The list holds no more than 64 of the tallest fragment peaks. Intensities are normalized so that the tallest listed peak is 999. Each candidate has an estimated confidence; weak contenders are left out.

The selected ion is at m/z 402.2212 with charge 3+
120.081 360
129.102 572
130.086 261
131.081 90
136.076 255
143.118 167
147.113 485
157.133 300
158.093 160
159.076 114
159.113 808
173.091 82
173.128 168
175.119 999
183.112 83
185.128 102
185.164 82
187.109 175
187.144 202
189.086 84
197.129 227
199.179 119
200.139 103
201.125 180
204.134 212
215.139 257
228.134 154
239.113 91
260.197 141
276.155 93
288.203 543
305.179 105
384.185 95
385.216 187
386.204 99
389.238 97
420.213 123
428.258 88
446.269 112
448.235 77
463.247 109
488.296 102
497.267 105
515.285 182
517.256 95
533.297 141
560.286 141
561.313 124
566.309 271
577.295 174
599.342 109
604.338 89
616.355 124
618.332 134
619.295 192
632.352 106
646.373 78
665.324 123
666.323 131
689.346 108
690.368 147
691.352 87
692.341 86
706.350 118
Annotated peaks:
ion	m/z
y1+	147.113
y2+	204.134
y3+	305.179
y5+	463.247
y6+	577.295
y7+	690.368
b5+	515.285
y1-H2O+	129.102
y1-NH3+	130.086
y2-NH3+	187.109
b4-H2O+	384.185
b5-H2O+	497.267
Plausible peptides:
1. KGDTILNSATGK, 99%
Modifications: none
Precursor mass error: -3.4 ppm
Share of listed intensity explained: 22%
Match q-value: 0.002
Observed mass: 1203.642 Da

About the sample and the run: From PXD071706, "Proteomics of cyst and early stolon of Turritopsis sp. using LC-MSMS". Conditions of this sample: organism: Turritopsis sp; material: early stolon; treatment: mechanical injury. The digest was prepared with trypsin. Acquisition: HCD on LTQ Orbitrap.